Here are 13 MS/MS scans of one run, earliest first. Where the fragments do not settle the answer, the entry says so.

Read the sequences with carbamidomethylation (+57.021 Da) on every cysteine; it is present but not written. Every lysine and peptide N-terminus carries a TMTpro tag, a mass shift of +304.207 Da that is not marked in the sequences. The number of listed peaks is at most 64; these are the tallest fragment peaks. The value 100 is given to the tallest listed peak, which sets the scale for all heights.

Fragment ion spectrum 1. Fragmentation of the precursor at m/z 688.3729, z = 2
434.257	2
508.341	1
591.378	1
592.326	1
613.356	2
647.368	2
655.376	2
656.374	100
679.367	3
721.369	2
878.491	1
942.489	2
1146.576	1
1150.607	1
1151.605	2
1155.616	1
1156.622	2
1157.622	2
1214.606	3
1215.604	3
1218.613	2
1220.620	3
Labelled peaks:
  434.257 b1
  508.341 y2
  591.378 y3-CH4SO
  592.326 b3
  655.376 y3
  656.374 precursor-CH4SO²⁺
  679.367 precursor-H2O²⁺
  721.369 b4
  878.491 y6-CH4SO
  942.489 y6
Interpretation: ESAEM(+15.99)GK
Conf.: very likely
Formula: C45[13C]14H100N10[15N]4O20S
Protein: Elongation factor 1-alpha (PF3D7_1357000, Q8I0P6)
Location: 45-51
Organism: Plasmodium falciparum

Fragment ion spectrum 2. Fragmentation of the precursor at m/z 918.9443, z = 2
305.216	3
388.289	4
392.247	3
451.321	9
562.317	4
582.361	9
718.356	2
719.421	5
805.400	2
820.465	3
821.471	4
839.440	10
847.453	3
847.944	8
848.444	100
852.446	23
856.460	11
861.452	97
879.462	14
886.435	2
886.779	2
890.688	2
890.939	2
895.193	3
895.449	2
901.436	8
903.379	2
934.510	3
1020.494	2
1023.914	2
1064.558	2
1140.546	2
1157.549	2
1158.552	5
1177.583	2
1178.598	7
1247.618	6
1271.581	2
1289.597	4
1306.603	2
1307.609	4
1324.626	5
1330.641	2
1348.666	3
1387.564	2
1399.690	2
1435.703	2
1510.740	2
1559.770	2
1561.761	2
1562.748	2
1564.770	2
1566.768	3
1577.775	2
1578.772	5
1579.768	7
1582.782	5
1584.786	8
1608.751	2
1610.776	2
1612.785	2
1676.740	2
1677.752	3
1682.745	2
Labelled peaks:
  305.216 cleaved tag
  392.247 b1
  451.321 y1
  562.317 b3-H3PO4
  582.361 y2
  719.421 y3
  805.400 b5-H3PO4
  820.465 y4
  903.379 b5
  934.510 y5
  1020.494 b7-H3PO4
  1157.549 b8-H3PO4
Interpretation: STS(+79.97)NENTHMK
Conf.: toss-up
Competing matches: ST(+79.97)SNENTHMK (long shot)
The site of the modification is ambiguous.
Protein: Probable ATP-dependent helicase PF08_0048 (PF08_0048, C0H4W3)
Location: 1449-1458
Organism: Plasmodium falciparum

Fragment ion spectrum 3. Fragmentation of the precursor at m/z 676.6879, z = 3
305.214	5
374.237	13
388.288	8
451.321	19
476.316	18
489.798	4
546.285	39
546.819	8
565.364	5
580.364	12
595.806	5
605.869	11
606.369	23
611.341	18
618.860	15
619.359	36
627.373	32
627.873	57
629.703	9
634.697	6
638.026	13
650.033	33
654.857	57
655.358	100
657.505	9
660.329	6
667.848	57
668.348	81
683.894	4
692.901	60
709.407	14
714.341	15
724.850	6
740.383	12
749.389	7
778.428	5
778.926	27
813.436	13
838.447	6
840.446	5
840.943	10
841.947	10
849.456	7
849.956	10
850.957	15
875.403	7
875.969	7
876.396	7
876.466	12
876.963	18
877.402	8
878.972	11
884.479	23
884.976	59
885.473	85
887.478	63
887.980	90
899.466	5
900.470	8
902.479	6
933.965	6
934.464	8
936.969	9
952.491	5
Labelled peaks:
  305.214 cleaved tag
  451.321 y1
  489.798 b4-H3PO4²⁺
  546.285 b3-H3PO4
  546.819 b5-H3PO4²⁺
  580.364 y2
  595.806 b5²⁺
  611.341 b6-H3PO4²⁺
  660.329 b6²⁺
  683.894 y6-H2O²⁺
  692.901 y6²⁺
  709.407 y3
  724.850 b7²⁺
  740.383 b8-H3PO4²⁺
  778.926 y8²⁺
  838.447 y4
  952.491 y5
Interpretation: S(+79.97)GDKNEEEK
Conf.: near certain
Formula: C64[13C]21H142N15[15N]6O32P
Protein: Eukaryotic translation initiation factor 3 subunit A (PF3D7_1212700, Q8I5S6)
Location: 285-293
Organism: Plasmodium falciparum

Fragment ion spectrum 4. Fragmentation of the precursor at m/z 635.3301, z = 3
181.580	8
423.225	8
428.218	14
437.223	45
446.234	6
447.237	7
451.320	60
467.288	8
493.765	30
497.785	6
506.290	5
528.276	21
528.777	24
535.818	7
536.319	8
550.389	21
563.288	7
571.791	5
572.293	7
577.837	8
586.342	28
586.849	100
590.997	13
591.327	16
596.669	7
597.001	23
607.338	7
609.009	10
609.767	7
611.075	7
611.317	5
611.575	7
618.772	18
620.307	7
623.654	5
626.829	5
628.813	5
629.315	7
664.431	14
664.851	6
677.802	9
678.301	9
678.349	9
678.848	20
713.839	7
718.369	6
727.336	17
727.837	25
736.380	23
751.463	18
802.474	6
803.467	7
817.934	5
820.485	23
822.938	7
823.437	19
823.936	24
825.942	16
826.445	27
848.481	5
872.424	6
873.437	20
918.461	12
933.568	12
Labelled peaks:
  428.218 b5-H2O²⁺
  437.223 b5²⁺
  451.320 y1
  467.288 y6-H3PO4²⁺
  493.765 b6²⁺
  506.290 b2
  528.276 b7-H3PO4²⁺
  528.777 b7-H3PO4²⁺ M+1
  535.818 y7-H3PO4²⁺
  536.319 y7-H3PO4²⁺ M+1
  550.389 y2
  571.791 b8-H3PO4²⁺
  572.293 b8-H3PO4²⁺ M+1
  586.342 y8-H3PO4²⁺
  607.338 a3
  628.813 b9-H3PO4²⁺
  629.315 b9-H3PO4²⁺ M+1
  664.431 y3
  677.802 b9²⁺
  678.301 b9²⁺ M+1
  678.349 b10-H3PO4²⁺
  718.369 b4-H2O
  727.336 b10²⁺
  727.837 b10²⁺ M+1
  736.380 b4
  751.463 y4
  820.485 y5-H3PO4
  873.437 b5
  918.461 y5
  933.568 y6-H3PO4
Interpretation: SNETHIS(+79.97)SNVK
Conf.: near certain
Formula: C65[13C]14H133N18[15N]4O29P
Protein: phosphoinositide 5-phosphatase (PF3D7_0705500, Q8IC15)
Location: 2192-2202
Organism: Plasmodium falciparum

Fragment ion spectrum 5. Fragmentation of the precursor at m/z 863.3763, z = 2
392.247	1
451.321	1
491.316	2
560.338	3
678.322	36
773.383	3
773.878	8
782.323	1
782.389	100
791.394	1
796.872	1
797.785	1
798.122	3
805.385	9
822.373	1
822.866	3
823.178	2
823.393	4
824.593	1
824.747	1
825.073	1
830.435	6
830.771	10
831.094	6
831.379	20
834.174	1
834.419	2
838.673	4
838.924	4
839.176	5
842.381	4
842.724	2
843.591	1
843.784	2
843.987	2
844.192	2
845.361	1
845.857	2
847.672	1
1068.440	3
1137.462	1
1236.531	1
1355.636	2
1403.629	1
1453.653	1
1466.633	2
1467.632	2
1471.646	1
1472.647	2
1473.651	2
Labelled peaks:
  392.247 b1
  491.316 b2
  560.338 b3-H3PO4
  831.379 precursor-CH4SO²⁺
  1068.440 y8
  1137.462 y9-H3PO4
  1236.531 y10-H3PO4
  1453.653 b10-H3PO4
Interpretation: SVS(+79.97)MNNM(+15.99)NCIR
Conf.: toss-up
Competing matches: SVS(+79.97)M(+15.99)NNMNCIR (toss-up)
The site of the modification is ambiguous.
Protein: Putative histone-lysine N-methyltransferase 1 (SET1, C6KTD2)
Location: 3599-3609
Organism: Plasmodium falciparum

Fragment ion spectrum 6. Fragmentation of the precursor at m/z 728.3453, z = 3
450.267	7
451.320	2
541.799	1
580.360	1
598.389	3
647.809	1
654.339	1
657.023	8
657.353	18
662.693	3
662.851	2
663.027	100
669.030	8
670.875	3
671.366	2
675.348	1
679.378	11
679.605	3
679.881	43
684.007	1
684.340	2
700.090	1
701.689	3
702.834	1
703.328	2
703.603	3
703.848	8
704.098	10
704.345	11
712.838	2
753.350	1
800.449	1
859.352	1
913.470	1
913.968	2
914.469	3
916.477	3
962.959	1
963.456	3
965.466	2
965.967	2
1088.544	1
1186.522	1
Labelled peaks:
  450.267 y4²⁺
  451.320 y1
  541.799 y6-H3PO4²⁺
  580.360 y2
  647.809 y7²⁺
  662.851 y8-H3PO4²⁺
  702.834 y8-H2O²⁺
  703.328 y8-NH3²⁺
  753.350 b9-H3PO4²⁺
  1186.522 b7-H3PO4
Interpretation: QFT(+79.97)QNNS(+79.97)YREK
Conf.: very likely
Formula: C76[13C]14H143N21[15N]4O33P2
Protein: Clathrin heavy chain (PF3D7_1219100, Q8I5L6)
Location: 1344-1354
Organism: Plasmodium falciparum

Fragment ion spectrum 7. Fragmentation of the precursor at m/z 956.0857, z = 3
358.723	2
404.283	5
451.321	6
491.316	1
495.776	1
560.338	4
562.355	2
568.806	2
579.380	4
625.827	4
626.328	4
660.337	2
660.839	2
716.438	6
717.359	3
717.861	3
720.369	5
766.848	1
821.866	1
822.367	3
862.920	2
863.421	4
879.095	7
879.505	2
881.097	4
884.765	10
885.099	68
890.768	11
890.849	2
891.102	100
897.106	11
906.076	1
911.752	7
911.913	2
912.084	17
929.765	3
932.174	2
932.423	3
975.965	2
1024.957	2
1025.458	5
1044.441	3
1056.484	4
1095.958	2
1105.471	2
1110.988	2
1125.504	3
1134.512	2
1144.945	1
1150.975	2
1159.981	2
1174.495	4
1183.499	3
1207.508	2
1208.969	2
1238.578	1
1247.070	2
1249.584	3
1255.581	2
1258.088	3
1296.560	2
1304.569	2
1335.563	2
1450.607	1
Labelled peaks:
  358.723 y3²⁺
  404.283 b1
  451.321 y1
  491.316 b2
  495.776 y5-NH3²⁺
  560.338 b3-H3PO4
  562.355 y2-NH3
  568.806 y6²⁺
  579.380 y2
  625.827 y7²⁺
  626.328 y7²⁺ M+1
  660.337 y8-H3PO4²⁺
  660.839 y8-H3PO4²⁺ M+1
  716.438 y3
  717.359 y9-H3PO4²⁺
  717.861 y9-H3PO4²⁺ M+1
  720.369 b4-H3PO4
  821.866 y10-NH3²⁺
  862.920 y11-H3PO4²⁺
  863.421 y11-H3PO4²⁺ M+1
  879.505 y4
  911.913 y11²⁺
  975.965 y13-H3PO4²⁺
  1024.957 y13²⁺
  1025.458 y13²⁺ M+1
  1044.441 b6
  1095.958 y14-H2O²⁺
  1207.508 b7
  1335.563 b8
Interpretation: VSS(+79.97)CPEYQNS(+79.97)NEQYHQK
Conf.: very likely
Formula: C103[13C]14H180N28[15N]4O45P2S
Protein: Uncharacterized protein (PF3D7_0822900, Q8IB63)
Location: 968-984
Organism: Plasmodium falciparum

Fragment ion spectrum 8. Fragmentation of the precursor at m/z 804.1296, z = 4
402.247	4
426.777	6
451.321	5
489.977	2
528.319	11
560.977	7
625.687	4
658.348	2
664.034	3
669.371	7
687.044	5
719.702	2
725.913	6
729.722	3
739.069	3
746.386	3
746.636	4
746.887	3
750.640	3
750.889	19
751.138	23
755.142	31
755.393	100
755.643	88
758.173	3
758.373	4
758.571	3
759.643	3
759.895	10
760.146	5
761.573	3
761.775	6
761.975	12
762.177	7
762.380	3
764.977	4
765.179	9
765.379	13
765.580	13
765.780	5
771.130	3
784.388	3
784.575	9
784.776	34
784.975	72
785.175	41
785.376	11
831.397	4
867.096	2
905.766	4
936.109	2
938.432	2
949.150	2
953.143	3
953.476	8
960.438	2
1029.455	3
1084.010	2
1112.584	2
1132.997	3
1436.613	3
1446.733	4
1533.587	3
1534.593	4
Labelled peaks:
  402.247 y3
  426.777 b2²⁺
  560.977 b6³⁺
  658.348 b8³⁺
  831.397 y7
  960.438 y8
  1029.455 y9-H3PO4
  1533.587 y12
  1534.593 y12 M+1
Interpretation: KDNKS(+79.97)DYENS(+79.97)EANEDNIR
Conf.: toss-up
Competing matches: KDNKS(+79.97)DY(+79.97)ENSEANEDNIR (long shot); KDNKSDY(+79.97)ENS(+79.97)EANEDNIR (long shot)
The site of the modification is ambiguous.
Protein: DNA-directed RNA polymerases I, II, and III subunit RPABC2, putative (PF3D7_0303300, O77315)
Location: 46-63
Organism: Plasmodium falciparum

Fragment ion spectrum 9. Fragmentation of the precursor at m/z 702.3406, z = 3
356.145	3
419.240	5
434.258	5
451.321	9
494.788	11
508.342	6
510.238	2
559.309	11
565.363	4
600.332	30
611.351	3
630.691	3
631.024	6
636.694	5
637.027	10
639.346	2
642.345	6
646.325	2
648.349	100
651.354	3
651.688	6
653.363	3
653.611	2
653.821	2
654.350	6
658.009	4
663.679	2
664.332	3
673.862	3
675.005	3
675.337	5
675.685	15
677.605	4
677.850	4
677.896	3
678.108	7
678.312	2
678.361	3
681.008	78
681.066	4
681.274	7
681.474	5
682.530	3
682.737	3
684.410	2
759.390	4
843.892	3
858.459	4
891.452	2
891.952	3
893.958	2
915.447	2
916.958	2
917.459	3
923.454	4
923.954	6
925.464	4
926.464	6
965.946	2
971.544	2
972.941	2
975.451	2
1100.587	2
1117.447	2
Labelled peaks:
  419.240 y3
  434.258 b1
  494.788 y8²⁺
  559.309 y9²⁺
  664.332 b3-H3PO4
  681.008 precursor-CH4SO³⁺
  759.390 y6-NH3
  843.892 b11²⁺
  858.459 y7-NH3
  916.958 b13-H3PO4²⁺
  917.459 b13-H3PO4²⁺ M+1
  965.946 b13²⁺
  971.544 y8-NH3
  1100.587 y9-NH3
  1117.447 b6
Interpretation: EM(+15.99)T(+79.97)PEEIVNSRPFR
Conf.: very likely
Formula: C81[13C]7H143N22[15N]2O31PS
Protein: DNA/RNA-binding protein ALBA1 (ALBA1, Q8IAX8)
Location: 127-140
Organism: Plasmodium falciparum

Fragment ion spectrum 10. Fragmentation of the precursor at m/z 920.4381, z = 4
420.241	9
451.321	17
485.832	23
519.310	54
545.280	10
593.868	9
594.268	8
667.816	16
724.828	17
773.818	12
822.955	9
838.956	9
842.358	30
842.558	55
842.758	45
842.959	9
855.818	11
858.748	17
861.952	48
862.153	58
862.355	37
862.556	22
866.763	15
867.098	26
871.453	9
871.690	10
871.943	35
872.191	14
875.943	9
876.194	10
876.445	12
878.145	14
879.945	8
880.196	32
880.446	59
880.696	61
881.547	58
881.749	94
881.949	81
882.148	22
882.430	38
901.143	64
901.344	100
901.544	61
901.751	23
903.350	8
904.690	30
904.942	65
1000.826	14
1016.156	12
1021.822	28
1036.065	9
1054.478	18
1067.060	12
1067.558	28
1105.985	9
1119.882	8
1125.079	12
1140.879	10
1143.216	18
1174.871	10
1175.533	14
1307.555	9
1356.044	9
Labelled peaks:
  451.321 y1
  485.832 y3²⁺
  519.310 b2
  545.280 b7-H3PO4²⁺
  593.868 y5²⁺
  594.268 b7²⁺
  724.828 b10-H3PO4²⁺
  773.818 b10²⁺
  1067.060 y12²⁺
  1067.558 y12²⁺ M+1
Interpretation: VDTRES(+79.97)DEDDLM(+15.99)ENEQWTDSKK
Conf.: toss-up
Competing matches: VDT(+79.97)RESDEDDLM(+15.99)ENEQWTDSKK (long shot)
The site of the modification is ambiguous.
Protein: RNA-binding protein, putative (PF3D7_1004400, Q8IJZ3)
Location: 847-868
Organism: Plasmodium falciparum

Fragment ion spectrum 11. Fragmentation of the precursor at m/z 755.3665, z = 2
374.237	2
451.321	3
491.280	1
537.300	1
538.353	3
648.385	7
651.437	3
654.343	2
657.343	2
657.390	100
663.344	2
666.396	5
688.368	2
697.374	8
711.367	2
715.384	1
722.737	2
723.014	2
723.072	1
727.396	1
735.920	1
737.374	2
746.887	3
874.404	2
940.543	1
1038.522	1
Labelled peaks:
  451.321 y1
  537.300 b2-H3PO4
  538.353 y2
  651.437 y3
  874.404 b5-H3PO4
  940.543 y6-H3PO4
  1038.522 y6
Interpretation: S(+79.97)YGS(+79.97)LSK
Conf.: very likely
Formula: C48[13C]14H104N10[15N]4O24P2
Protein: acetate--CoA ligase (PF3D7_0627800, C6KTB4)
Location: 6-12
Organism: Plasmodium falciparum

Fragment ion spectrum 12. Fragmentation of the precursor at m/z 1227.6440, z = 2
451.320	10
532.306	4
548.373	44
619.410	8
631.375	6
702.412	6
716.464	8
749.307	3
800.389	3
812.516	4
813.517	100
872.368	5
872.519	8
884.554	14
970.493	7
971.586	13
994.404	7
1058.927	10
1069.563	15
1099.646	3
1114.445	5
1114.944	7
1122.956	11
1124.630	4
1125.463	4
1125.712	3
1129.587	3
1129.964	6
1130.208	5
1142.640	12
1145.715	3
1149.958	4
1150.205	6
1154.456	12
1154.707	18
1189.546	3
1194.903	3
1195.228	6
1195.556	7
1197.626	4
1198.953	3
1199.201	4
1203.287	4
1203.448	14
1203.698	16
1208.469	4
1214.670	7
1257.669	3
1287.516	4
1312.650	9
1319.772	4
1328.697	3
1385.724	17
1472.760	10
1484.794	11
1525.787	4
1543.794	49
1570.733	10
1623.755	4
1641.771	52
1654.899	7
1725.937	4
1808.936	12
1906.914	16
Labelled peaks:
  451.320 y1
  532.306 b3-H3PO4
  548.373 y2
  619.410 y3
  631.375 b4-H3PO4
  702.412 b5-H3PO4
  716.464 y4
  800.389 b5
  813.517 y5
  872.519 b7-H3PO4
  884.554 y6
  970.493 b7
  971.586 b8-H3PO4
  1069.563 b8
  1099.646 b10-H3PO4
  1124.630 y8-H2O
  1142.640 y8
  1197.626 b10
  1214.670 b11-H3PO4
  1257.669 y9
  1312.650 b11
  1328.697 y10
  1385.724 y11
  1472.760 b13-H3PO4
  1484.794 y12
  1543.794 b14-H3PO4
  1570.733 b13
  1623.755 b14-H2O
  1641.771 b14
  1654.899 y14
  1725.937 y15
  1808.936 b17-H3PO4
  1906.914 b17
Interpretation: S(+79.97)ASVAGIVGADEEAPPAPK
Conf.: likely
Competing matches: SAS(+79.97)VAGIVGADEEAPPAPK (long shot)
The site of the modification is ambiguous.
Protein: Rhoptry-associated protein 1 (PF3D7_1410400, Q8ILZ1)
Location: 181-199
Organism: Plasmodium falciparum

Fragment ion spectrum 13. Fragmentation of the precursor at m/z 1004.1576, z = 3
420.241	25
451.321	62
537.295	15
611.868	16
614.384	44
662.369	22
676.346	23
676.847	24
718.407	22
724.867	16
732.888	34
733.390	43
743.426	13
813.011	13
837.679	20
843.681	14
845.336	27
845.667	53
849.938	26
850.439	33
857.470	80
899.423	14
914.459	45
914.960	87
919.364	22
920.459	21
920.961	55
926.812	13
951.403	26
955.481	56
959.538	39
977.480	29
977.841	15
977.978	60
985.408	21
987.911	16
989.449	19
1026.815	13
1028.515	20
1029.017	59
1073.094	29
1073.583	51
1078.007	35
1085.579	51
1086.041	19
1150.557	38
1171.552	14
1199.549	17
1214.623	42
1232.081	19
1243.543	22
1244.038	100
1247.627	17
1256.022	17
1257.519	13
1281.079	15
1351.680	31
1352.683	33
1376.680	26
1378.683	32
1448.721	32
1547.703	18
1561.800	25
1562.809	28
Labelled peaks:
  420.241 b1
  451.321 y1
  614.384 y2
  662.369 b3
  676.346 y8²⁺
  676.847 y8²⁺ M+1
  732.888 y9²⁺
  733.390 y9²⁺ M+1
  743.426 y3
  849.938 b12-H3PO4²⁺
  850.439 b12-H3PO4²⁺ M+1
  857.470 y4
  914.459 b13-H3PO4²⁺
  914.960 b13-H3PO4²⁺ M+1
  920.459 y12²⁺
  959.538 b6-H3PO4
  977.480 y13²⁺
  977.978 y13²⁺ M+1
  1028.515 b15-H3PO4²⁺
  1073.583 b7-H3PO4
  1085.579 y6
  1171.552 b7
  1214.623 y7
  1351.680 y8
  1352.683 y8 M+1
  1448.721 b10-H3PO4
  1561.800 b11-H3PO4
  1562.809 b11-H3PO4 M+1
Interpretation: DIET(+79.97)LTNPYDIHEIDNEYK
Conf.: likely
Competing matches: DIETLT(+79.97)NPYDIHEIDNEYK (long shot)
The site of the modification is ambiguous.
Protein: DNA repair protein RAD14, putative (PF3D7_0710400, A0A143ZWE7)
Location: 67-85
Organism: Plasmodium falciparum

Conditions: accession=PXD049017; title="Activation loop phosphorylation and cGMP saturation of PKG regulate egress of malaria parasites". Material from Plasmodium falciparum 3D7 was analysed. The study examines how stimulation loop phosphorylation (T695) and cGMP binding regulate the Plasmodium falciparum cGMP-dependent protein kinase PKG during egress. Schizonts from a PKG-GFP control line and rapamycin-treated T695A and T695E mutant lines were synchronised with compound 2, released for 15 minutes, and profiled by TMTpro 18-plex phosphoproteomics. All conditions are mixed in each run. Experimental condition: strain: 3D7; material: schizonts; treatment: compound 2 for 2 h then washout for 15 min; extract: phosphopeptides (SMOAC TiO2 and Fe-NTA), high pH reversed-phase fraction; tmt mix: PKG-GFP control, pkg T695A and pkg T695E lines (rapamycin treated), 3 biological x 2 technical replicates; fraction: 4. Proteolysis: trypsin. These are CID spectra acquired on Orbitrap Eclipse.